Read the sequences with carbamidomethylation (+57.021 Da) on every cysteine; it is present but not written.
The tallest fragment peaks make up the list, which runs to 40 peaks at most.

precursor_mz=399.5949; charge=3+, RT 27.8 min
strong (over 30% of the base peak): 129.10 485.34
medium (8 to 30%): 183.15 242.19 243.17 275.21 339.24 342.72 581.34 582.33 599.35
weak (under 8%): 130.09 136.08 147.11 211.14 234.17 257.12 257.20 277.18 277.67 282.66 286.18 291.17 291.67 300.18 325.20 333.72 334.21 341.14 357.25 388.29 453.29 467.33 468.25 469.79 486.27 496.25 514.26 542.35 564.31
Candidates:
1. LKQQTIPLKK (confident)
Mods: none | Chemical formula: C55H101N15O14 | Theoretical neutral mass: 1195.7652 Da | Share of listed intensity explained: 80% | Cleavages seen: 7 of 9 | From protein: HAUS augmin-like complex subunit 1 (HAUS1, Q96CS2) | Protein positions: 227-236 | Organism: Homo sapiens | Neutral mass: 1195.763 Da | Residues whose order the peaks leave open: Q3-T5
Peak annotations:
m/z 129.10: y1-H2O
m/z 130.09: y1-NH3
m/z 147.11: y1
m/z 183.15: IP-CO internal
m/z 211.14: IP internal
m/z 242.19: b2
m/z 243.17: y4^2+
m/z 257.12: QQ internal
m/z 257.20: y2-H2O
m/z 275.21: y2
m/z 291.17: b5-H2O^2+
m/z 291.67: b5-NH3^2+
m/z 300.18: b5^2+
m/z 339.24: PLK internal
m/z 388.29: y3
m/z 467.33: y4-H2O
m/z 485.34: y4
m/z 486.27: KQQT internal
m/z 542.35: y9^2+
m/z 581.34: b5-H2O
m/z 582.33: b5-NH3
m/z 599.35: b5

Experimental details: The biological source of the sample is Homo sapiens. Protein cleavage by trypsin. The experiment used HCD for fragmentation.